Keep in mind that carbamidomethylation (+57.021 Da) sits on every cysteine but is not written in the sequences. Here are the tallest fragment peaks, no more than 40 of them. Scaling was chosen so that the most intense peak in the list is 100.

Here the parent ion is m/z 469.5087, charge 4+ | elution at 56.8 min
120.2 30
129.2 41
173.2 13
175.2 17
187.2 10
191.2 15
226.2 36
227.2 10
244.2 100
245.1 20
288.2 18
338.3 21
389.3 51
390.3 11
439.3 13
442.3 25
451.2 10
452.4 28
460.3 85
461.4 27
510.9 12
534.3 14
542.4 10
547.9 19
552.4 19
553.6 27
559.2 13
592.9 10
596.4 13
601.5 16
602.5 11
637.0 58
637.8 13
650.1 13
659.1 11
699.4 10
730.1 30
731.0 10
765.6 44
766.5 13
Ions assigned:
y1 175.2
y2 288.2
y15(3+) 592.9
b13(2+) 730.1
immonium F 120.2
Match: VFDVDRDGVLSRVELR, probability 75%; else EVTIKKPNGETSTTTIR, probability 10%

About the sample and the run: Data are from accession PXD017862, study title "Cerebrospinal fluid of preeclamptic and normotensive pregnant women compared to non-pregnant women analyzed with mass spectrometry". The analysed material came from Homo sapiens. Sample details: material: cerebrospinal fluid. The proteins had been digested by trypsin. Note that the instrument was Orbitrap Fusion Lumos. Fragment m/z values are accurate only to about 0.5.